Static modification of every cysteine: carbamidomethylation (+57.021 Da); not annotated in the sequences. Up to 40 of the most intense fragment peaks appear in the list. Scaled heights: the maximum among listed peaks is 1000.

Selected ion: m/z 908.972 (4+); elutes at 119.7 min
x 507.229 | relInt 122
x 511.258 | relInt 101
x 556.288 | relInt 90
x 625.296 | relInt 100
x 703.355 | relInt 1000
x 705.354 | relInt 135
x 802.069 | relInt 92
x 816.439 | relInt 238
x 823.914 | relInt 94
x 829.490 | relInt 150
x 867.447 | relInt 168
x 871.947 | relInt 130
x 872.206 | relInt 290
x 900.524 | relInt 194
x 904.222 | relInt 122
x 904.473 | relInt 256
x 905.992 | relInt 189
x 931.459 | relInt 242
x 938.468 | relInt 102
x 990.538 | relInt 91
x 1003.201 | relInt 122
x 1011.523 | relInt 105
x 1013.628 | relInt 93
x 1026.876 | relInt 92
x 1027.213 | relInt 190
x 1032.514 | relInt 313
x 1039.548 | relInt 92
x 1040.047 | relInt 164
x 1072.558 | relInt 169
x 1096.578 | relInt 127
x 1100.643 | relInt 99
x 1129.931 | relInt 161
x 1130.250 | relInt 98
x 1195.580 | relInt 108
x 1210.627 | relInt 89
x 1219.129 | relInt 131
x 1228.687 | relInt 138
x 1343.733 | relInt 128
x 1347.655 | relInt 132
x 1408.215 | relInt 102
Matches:
#1 FPTAHAFLTRPYSTESSKGPIDGASLANVIAEKR with an M+1 precursor	15%
#2 FPTAHAFLTR[Deamidated]PYSTESSKGPIDGASLANVIAEKR	10%
Neutral mass: 3631.859 Da (M+1 peak)
Peak identities under the best match: y7 (829.49), y8 (900.52), y9 (1013.63), y10 (1100.64), y12 (1228.69), y13 (1343.73), y28+++ (1003.20), y29+++ (1026.88), y30+++ (1072.56), y32+++ (1129.93), b18++ (1011.52), b22+++ (802.07), b8-H2O (867.45), b17-H2O++ (938.47), p-H2O++++ (904.22), p-NH3++++ (904.47), y29+++ M+1 (1027.21)

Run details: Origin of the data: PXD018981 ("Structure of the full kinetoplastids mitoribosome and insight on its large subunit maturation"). The study covers Leishmania tarentolae and Trypanosoma cruzi cruzi. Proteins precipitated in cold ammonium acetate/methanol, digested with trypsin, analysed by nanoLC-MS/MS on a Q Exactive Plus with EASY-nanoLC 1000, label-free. The protease used was trypsin.